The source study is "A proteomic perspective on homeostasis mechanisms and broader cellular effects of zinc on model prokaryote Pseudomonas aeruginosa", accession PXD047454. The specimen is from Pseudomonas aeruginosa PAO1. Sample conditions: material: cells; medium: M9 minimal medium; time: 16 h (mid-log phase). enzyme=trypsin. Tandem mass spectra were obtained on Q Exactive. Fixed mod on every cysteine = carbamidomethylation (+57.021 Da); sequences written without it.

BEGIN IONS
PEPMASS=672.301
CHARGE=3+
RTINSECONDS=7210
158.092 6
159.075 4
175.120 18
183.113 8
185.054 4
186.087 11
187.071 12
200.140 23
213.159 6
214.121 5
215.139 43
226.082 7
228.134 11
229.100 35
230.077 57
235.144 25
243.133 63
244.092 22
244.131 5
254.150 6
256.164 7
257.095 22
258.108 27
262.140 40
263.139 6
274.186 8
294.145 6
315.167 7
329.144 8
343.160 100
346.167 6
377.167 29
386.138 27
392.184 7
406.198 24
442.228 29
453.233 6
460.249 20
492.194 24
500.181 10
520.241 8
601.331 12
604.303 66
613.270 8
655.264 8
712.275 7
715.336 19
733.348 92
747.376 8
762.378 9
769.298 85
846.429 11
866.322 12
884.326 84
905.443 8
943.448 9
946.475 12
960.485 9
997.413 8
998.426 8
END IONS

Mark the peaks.
214.121 = int. AAA | 215.139 = a2 | 230.077 = int. DGG | 243.133 = b2 | 244.131 = y2-H2O | 258.108 = int. GEA | 262.140 = y2 | 329.144 = int. GEAA | 343.160 = int. NLD | 377.167 = y3 | 392.184 = int. EYV | 406.198 = b3 | 492.194 = y4 | 655.264 = y5 | 712.275 = y6 | 762.378 = b7 | 769.298 = y7 | 866.322 = y8-H2O | 884.326 = y8 | 997.413 = y9

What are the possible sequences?
LEYVGEAAANLDGGYDDDK [99%]

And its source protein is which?
Porin B (oprB, Q51485), residues 62 to 80; number of other genes with the same peptide: 1.

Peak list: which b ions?
b2, b3 and b7.